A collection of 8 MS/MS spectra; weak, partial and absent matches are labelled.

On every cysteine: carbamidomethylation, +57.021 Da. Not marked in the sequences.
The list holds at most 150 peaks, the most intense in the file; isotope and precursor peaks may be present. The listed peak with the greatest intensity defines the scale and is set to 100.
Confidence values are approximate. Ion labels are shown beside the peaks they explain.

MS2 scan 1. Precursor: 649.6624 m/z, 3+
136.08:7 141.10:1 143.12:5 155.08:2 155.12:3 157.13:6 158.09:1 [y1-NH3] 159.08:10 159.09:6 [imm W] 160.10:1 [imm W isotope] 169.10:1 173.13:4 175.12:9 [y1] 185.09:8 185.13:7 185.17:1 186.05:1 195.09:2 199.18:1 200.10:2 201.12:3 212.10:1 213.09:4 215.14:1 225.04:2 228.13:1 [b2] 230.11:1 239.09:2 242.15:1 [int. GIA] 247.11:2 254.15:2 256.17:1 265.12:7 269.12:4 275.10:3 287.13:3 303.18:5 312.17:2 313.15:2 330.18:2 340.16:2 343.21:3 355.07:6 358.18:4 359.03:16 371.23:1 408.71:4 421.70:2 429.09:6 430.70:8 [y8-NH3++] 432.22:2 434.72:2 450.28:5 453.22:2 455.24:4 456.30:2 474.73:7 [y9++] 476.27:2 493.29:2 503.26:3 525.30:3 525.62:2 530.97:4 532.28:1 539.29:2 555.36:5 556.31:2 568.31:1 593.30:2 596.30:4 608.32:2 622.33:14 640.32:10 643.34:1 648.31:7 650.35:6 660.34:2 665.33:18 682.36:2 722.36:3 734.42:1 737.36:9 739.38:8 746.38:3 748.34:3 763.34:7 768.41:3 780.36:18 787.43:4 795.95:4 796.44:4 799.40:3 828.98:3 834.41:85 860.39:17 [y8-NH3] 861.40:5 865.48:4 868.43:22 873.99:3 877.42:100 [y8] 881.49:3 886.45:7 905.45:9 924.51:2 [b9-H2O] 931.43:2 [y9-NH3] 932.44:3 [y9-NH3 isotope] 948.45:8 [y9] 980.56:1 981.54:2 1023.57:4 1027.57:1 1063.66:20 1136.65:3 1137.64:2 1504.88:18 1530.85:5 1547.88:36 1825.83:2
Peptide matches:
1. INGIALWSSGADNALM(+15.99)AAR - weak

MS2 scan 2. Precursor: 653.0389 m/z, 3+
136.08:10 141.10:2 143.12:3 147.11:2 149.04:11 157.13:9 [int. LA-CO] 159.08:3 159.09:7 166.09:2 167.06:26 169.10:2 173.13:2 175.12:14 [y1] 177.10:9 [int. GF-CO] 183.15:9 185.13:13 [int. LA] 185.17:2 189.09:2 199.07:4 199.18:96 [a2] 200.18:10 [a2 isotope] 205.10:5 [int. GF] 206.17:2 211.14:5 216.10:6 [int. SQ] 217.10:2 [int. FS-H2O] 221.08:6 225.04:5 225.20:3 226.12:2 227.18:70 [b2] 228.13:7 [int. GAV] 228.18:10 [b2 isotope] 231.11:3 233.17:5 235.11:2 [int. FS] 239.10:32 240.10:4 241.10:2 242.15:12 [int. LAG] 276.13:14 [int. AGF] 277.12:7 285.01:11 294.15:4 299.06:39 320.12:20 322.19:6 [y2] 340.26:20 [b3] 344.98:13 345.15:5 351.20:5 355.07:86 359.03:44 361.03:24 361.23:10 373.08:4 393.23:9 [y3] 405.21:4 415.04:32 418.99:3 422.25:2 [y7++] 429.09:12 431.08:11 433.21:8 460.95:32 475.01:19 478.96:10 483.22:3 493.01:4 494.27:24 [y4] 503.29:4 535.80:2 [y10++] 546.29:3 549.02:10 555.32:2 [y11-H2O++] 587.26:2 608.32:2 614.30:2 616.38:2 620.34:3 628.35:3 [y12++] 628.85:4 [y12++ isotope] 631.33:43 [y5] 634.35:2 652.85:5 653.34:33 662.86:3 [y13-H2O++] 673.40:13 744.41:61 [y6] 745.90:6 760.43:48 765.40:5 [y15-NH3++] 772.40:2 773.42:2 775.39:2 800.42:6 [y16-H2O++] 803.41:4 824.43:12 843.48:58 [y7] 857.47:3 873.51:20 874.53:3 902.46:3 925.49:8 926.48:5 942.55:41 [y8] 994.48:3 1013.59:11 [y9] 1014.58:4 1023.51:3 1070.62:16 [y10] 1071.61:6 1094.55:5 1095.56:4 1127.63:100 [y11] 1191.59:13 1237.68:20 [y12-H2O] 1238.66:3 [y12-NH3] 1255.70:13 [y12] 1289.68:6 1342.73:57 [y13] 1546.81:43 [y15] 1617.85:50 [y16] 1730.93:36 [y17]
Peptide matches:
1. IILAGFSQGGAVVLHTAFR - very strong
Modified residues: none

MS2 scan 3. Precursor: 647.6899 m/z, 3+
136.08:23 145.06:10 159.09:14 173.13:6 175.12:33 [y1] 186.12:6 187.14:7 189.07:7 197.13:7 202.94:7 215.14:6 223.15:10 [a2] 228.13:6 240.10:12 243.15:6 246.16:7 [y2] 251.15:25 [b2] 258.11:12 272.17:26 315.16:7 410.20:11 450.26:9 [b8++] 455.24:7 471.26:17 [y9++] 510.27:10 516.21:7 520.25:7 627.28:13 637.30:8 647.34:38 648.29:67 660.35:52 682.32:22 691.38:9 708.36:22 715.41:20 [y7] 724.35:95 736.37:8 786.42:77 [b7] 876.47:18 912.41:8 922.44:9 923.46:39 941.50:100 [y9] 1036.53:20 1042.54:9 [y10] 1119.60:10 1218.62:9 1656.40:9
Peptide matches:
1. HLLVAHDLTPEADVALAR - strong
Modified residues: none

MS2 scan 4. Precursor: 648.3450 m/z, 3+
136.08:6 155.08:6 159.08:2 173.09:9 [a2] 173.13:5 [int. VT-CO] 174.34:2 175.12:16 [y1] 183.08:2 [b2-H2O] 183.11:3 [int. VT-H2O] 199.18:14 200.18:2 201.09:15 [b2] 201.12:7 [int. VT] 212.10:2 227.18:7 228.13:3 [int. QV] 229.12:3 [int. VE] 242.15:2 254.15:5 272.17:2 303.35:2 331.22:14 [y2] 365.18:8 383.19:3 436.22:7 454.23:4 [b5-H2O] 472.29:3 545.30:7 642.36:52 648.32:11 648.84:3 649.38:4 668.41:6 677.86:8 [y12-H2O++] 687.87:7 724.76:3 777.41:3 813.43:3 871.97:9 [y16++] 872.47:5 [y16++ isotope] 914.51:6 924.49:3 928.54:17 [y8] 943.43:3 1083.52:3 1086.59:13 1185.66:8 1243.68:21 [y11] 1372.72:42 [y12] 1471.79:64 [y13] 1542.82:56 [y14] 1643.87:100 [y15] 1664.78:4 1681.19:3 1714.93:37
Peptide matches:
1. EAVTAVESLDQVLAADRR - very strong
Modified residues: none

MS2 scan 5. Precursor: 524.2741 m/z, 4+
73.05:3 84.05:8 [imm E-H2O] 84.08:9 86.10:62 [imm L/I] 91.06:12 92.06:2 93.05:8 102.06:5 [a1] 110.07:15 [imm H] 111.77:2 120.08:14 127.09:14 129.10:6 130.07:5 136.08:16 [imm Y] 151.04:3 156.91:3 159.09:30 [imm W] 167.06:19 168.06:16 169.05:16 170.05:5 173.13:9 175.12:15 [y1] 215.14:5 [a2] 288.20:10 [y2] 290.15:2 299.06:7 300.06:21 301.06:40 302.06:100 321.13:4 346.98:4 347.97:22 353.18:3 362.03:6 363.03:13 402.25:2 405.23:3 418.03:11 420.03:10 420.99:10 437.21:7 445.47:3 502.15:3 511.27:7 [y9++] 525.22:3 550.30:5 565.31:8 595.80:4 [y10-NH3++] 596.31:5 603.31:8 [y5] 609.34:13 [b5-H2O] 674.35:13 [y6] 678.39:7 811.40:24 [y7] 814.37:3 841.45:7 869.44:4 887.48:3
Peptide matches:
1. ELLRDPYWPLHAADELR - strong
Modified residues: none

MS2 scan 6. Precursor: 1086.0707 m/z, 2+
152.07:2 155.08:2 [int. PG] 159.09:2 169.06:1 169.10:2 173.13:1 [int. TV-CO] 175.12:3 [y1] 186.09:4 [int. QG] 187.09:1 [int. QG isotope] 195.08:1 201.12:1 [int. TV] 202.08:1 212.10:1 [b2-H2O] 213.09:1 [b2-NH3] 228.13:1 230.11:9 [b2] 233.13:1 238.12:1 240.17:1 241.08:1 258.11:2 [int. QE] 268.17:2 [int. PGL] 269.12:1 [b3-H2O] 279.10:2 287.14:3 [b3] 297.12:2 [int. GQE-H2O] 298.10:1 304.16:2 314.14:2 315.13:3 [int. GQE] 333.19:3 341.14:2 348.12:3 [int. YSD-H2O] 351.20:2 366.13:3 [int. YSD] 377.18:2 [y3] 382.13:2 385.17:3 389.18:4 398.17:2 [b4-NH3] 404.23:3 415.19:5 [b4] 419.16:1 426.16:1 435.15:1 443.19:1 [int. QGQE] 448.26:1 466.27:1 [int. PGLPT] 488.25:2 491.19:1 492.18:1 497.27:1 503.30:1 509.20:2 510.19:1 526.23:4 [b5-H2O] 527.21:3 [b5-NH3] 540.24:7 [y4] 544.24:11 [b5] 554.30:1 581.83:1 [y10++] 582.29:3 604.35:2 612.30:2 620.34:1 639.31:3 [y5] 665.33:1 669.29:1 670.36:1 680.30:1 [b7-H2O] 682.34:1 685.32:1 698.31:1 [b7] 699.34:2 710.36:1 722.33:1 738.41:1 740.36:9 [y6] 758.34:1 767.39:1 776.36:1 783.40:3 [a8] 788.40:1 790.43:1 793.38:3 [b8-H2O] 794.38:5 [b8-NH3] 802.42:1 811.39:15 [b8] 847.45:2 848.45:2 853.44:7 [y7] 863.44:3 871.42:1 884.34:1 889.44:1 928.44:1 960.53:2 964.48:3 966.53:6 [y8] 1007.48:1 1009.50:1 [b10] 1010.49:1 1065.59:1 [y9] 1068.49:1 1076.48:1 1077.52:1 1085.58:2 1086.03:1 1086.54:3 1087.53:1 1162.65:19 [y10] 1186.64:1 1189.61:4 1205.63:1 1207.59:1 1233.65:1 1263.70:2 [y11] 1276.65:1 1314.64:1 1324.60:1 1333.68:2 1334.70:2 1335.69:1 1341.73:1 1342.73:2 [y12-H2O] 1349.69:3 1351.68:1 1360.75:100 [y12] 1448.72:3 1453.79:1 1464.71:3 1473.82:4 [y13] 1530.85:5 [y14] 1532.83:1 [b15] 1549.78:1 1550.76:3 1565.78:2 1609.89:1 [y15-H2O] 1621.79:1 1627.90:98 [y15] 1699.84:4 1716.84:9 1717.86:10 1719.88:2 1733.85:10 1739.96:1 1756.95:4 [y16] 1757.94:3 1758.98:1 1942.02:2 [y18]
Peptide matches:
1. TQGQEPGLPTPVIITVYSDR - very strong
Modified residues: none

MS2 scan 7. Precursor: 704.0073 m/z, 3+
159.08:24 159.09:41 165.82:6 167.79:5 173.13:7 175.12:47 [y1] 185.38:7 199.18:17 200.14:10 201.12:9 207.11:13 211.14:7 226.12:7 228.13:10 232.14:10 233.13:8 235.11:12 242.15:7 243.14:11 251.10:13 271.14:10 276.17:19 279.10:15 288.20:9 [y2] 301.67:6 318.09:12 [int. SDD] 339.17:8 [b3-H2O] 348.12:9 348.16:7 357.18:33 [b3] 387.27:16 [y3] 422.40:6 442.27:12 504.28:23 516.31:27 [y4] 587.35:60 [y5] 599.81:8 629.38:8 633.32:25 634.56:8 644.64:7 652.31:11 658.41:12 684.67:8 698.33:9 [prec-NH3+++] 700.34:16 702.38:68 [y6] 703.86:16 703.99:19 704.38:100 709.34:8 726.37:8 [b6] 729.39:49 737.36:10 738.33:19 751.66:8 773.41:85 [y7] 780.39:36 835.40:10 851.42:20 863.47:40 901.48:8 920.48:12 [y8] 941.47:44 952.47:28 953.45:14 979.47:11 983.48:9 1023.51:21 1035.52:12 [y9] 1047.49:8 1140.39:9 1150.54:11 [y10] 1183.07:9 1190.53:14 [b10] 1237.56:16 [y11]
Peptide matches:
1. IENIQQFSDDFADAEVIR - very strong
Modified residues: none

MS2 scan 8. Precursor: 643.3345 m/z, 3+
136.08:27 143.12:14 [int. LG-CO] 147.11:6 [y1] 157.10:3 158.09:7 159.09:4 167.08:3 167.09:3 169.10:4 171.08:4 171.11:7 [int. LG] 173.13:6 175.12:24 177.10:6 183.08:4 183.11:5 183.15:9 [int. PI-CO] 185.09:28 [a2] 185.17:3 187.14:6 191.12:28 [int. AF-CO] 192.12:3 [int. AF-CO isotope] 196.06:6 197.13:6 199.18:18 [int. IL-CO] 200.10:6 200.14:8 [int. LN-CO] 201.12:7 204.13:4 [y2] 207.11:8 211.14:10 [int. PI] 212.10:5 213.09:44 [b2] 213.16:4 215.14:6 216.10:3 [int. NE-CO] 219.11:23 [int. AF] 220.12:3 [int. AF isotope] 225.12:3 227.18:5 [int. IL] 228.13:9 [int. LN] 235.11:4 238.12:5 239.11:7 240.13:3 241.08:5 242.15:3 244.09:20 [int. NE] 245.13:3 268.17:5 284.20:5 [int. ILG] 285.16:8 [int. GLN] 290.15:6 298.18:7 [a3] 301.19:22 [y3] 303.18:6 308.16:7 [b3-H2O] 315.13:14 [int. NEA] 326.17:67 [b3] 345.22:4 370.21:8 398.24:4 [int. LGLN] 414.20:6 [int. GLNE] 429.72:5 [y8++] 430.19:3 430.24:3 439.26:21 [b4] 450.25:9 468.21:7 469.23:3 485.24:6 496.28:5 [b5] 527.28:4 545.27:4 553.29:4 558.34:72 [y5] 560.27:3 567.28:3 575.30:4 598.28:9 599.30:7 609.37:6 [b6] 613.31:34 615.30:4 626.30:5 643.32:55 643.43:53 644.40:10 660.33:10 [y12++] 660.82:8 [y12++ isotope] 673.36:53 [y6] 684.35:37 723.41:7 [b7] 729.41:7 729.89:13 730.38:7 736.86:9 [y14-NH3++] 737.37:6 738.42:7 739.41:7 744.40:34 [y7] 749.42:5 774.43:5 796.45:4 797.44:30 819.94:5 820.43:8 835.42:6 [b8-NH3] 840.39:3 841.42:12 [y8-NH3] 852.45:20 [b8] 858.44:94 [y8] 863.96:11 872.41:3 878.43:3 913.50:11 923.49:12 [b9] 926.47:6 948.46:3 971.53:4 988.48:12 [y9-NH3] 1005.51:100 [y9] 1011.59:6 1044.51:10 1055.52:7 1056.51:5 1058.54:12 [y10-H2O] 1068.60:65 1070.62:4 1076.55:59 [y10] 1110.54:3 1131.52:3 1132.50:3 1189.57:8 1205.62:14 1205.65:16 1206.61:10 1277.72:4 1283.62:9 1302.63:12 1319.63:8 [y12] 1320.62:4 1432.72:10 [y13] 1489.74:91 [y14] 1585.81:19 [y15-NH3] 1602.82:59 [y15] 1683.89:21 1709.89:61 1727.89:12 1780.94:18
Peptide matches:
1. DPILGLNEAFNADTRPGK - very strong
Modified residues: none

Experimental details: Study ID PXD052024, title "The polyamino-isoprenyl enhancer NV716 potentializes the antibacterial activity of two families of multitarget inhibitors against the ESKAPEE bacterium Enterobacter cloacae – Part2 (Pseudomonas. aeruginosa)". Sample source (organism): Pseudomonas aeruginosa BWHPSA046. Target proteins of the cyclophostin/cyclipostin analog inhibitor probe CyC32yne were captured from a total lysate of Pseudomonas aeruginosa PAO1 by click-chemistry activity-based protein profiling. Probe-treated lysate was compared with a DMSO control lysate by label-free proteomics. Protein cleavage by trypsin. Instrument of acquisition: Q Exactive Plus. The peak lists were processed by MaxQuant, which moves fragments of known charge to their 1+ m/z.